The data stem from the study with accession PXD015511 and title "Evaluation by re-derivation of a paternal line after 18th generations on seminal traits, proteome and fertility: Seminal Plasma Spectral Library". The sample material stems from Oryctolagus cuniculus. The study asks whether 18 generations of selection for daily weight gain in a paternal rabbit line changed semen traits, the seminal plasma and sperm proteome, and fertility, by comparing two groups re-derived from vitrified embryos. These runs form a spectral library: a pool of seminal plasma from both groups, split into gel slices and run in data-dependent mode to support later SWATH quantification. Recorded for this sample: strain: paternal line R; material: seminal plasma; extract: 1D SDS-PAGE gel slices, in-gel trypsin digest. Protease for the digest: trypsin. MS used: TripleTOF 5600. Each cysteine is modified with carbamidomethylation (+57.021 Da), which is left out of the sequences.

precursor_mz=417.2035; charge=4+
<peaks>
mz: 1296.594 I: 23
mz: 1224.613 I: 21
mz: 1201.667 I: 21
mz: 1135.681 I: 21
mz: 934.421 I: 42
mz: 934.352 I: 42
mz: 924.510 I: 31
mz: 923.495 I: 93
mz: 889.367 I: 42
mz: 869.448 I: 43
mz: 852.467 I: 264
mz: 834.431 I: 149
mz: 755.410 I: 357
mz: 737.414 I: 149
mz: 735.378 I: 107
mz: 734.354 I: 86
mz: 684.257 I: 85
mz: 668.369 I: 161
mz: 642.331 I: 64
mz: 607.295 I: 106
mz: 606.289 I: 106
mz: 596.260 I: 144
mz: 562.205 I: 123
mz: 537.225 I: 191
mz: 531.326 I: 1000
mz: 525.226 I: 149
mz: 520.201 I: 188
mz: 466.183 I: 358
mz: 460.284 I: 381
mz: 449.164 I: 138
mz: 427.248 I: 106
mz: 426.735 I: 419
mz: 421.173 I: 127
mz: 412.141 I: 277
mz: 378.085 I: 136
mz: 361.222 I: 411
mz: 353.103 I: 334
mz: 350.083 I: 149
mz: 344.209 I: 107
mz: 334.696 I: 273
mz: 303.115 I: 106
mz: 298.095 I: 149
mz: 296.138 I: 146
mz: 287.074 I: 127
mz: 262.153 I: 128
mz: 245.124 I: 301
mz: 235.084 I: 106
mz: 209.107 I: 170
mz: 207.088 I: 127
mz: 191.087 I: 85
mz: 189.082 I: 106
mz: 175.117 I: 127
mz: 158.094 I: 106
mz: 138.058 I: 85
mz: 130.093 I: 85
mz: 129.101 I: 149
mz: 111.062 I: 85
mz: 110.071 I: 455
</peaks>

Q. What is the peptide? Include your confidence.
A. NCHLAM[Oxidation]APSHAVVSR [very high, 99%]

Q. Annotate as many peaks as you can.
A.
- 110.071: immonium H
- 158.094: y1-NH3
- 175.117: y1
- 245.124: y2-NH3
- 262.153: y2
- 298.095: internal CH
- 334.696: y6^2
- 361.222: y3
- 412.141: b3
- 426.735: y8^2
- 460.284: y4
- 525.226: b4
- 531.326: y5
- 596.260: b5
- 737.414: y7-H2O
- 755.410: y7
- 852.467: y8
- 923.495: y9
- 934.421: b9-CH4SO

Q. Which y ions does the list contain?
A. y1, y2, y3, y4, y5, y6, y7, y8 and y9.